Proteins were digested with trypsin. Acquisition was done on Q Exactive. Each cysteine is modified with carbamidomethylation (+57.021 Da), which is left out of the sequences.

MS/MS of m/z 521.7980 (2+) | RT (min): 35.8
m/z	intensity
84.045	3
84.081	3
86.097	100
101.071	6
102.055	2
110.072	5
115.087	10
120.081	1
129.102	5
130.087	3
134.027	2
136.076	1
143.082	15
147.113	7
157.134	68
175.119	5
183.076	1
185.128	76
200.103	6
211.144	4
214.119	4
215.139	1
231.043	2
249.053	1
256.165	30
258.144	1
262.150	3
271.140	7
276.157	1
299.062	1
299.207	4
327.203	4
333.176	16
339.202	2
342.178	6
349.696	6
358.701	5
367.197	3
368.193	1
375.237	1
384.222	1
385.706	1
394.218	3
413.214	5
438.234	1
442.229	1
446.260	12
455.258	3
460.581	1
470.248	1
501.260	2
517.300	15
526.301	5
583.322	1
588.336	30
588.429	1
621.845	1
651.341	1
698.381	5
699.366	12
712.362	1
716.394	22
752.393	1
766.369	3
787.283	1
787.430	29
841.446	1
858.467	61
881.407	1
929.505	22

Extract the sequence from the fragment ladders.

For the precursor at m/z 521.7980 in charge state 2+, the neutral mass is 1041.581 Da.

The y series is read from the C-terminus and starts from water plus a proton (19.018):
y1 147.113: +128.095 = K
y2 276.157: +129.044 = E
y3 333.176: +57.019 = G
y4 446.260: +113.084 = L/I
y5 517.300: +71.040 = A
y6 588.336: +71.036 = A
y7 716.394: +128.058 = Q
y8 787.430: +71.036 = A
y9 858.467: +71.037 = A
y10 929.505: +71.038 = A
Gap between the last y ion and the whole peptide (MH+): 113.08 = L/I

The b series is read from the N-terminus and starts from a proton (1.007):
b2 185.128: +184.121 = maybe A + L/I; order not shown
b3 256.165: +71.037 = A
b4 327.203: +71.038 = A
b5 455.258: +128.055 = Q
b6 526.301: +71.043 = A

The peptide comes out as LAAAQAALGEK, calculated mass 1041.582 Da. Telling L from I takes more than these masses.

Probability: 0.99
Peak annotations: 84.045 Imm-E-H2O, 84.081 Imm-K-NH3, 86.097 Imm-L/I, 101.071 Imm-Q, 102.055 Imm-E, 115.087 int(AA-CO), 129.102 y1-H2O, 130.087 y1-NH3, 143.082 int(AA), 147.113 y1, 157.134 a2, 185.128 b2, 200.103 int(AQ), 214.119 int(AAA), 256.165 b3, 258.144 y2-H2O, 271.140 int(AAQ), 276.157 y2, 299.207 a4, 327.203 b4, 333.176 y3, 342.178 int(AAAQ), 349.696 y7-H2O²⁺, 358.701 y7²⁺, 384.222 int(QAAL), 385.706 y8-NH3²⁺, 394.218 y8²⁺, 438.234 b5-NH3, 446.260 y4, 455.258 b5, 517.300 y5, 526.301 b6, 588.336 y6, 698.381 y7-H2O, 699.366 y7-NH3, 716.394 y7, 787.430 y8, 841.446 y9-NH3, 858.467 y9, 929.505 y10